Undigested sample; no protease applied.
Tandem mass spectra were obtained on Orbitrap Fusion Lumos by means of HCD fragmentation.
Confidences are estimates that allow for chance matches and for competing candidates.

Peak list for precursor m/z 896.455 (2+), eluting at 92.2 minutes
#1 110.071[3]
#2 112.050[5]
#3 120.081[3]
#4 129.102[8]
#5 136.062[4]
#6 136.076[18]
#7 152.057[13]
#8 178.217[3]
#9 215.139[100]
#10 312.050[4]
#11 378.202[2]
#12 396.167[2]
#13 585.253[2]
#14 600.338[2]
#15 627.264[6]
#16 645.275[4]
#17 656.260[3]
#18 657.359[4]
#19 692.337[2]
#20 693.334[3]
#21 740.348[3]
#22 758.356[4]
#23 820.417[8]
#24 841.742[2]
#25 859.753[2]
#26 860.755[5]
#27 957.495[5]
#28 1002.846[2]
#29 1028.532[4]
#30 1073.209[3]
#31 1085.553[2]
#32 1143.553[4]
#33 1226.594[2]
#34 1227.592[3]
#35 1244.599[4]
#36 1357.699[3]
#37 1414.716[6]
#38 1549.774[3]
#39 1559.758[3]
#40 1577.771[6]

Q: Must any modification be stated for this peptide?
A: No, there is none to report.

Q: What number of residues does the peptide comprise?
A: 17 residues long.

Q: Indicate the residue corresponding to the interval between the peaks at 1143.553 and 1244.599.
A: The match is threonine (T): gap 101.046, residue mass 101.048.

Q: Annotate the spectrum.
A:
215.139 y2 +PV
378.202 y3 +Y
645.275 b6
758.356 b7 +L
957.495 b9 +KA
1028.532 b10 +A
1143.553 b11 +D
1244.599 b12 +T
1357.699 b13 +I
1414.716 b14 +G
1577.771 b15 +Y
627.264 b6-H2O
740.348 b7-H2O
1226.594 b12-H2O
1227.592 b12-NH3
1559.758 b15-H2O
1549.774 a15
136.076 immonium Y

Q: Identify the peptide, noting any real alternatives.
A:
* ESIEDALKAADTIGYPV	99%

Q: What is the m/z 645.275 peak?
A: You are looking at b6 at m/z 645.275, which corresponds to the first 6 residues (ESIEDA), charge 1+.